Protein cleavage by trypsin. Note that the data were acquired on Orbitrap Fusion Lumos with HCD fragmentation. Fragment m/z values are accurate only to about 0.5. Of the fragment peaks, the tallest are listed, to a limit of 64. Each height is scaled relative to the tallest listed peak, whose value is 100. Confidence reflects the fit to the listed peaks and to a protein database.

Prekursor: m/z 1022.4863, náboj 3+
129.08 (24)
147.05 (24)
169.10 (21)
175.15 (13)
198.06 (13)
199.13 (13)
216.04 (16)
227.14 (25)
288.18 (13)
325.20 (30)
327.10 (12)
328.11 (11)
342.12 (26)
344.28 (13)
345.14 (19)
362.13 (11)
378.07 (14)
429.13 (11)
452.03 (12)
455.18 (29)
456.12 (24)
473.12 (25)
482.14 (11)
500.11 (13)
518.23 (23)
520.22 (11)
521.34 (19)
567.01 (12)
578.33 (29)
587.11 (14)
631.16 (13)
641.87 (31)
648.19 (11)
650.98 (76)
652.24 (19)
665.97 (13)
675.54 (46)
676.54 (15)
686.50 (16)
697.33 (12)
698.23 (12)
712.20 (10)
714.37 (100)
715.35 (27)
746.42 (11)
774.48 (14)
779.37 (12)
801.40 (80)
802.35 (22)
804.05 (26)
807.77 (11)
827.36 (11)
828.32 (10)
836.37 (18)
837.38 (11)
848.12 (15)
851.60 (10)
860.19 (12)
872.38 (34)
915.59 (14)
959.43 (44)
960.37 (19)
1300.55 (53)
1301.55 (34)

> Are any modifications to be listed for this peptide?
Yes, it carries oxidation on M13.

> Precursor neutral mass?
The calculation (m/z − 1.00728) × 3 returns 3064.437 Da.

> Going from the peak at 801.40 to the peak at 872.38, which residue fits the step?
That is a gap of 70.98, so it matches alanine (A) (residue mass 71.04).

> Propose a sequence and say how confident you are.
QSEQPVKPVGPVM[Oxidation]DDAAPEDSASPVSQQR
ID confidence: 99%

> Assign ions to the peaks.
y(1) 175.15
b(2)-18 198.06
b(2) 216.04
b(3)-18 327.10
b(3) 345.14
b(4)-18 455.18
b(4) 473.12
y(4) 518.23
y(12)^2+ 650.98
b(6)-17 652.24
y(13)^2+ 686.50
y(6)-17 or b(13)^2+ 697.33
y(6) 714.37
y(6) M+1 715.35
b(7)-18 or y(15)^2+ 779.37
y(7) 801.40
y(7) M+1 802.35
b(16)^2+ 848.12
y(8) 872.38
y(9) 959.43
y(9) M+1 960.37
y(12) 1300.55
y(12) M+1 1301.55

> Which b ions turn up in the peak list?
b2, b3, b4 and b16.